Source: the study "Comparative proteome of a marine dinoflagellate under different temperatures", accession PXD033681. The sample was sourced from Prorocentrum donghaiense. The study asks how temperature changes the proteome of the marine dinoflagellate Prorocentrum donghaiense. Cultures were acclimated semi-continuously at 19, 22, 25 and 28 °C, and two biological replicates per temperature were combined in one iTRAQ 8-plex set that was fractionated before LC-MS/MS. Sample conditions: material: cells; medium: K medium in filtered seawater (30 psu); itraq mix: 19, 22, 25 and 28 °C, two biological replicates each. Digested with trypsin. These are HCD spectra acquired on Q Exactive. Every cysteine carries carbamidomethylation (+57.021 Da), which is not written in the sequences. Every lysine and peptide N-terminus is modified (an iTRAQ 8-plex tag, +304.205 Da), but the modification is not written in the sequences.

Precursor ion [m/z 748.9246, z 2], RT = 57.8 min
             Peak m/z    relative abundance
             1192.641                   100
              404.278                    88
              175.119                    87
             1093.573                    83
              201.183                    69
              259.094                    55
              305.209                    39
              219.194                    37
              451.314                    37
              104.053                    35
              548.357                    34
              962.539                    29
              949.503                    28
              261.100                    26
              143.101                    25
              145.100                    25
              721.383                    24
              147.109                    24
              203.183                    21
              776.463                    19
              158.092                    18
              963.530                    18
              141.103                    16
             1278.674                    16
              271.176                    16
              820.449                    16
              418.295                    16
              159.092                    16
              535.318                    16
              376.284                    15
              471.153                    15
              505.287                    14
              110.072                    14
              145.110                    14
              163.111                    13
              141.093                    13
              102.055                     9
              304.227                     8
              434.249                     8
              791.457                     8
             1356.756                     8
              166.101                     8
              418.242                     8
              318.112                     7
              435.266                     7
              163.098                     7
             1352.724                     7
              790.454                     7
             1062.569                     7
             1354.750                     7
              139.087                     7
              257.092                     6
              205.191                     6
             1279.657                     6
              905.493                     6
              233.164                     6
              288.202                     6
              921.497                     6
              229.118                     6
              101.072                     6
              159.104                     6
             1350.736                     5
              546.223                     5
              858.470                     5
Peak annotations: y1 175.119, y2 288.202, y3 435.266, y4 548.357, y6 776.463, y7 905.493, y8 962.539, y9 1093.573, b1 404.278, b2 535.318, b4 721.383, b5 820.449, b6 949.503, b7 1062.569, y1-NH3 158.092, y2-NH3 271.176, y3-NH3 418.242, a1 376.284, a6 921.497, EV internal 229.118, MGE internal 318.112, immonium E 102.055, immonium M 104.053, cleaved tag 305.209
Hits:
1) VMGEVEIFLR	0.99
Elemental formula: C61[13C]7H113N16[15N]O18S
Precursor error: -1.9 ppm
Source protein: Dynamin-type G domain-containing protein (PCOR1329_LOCUS71379, A0ABN9X1G9)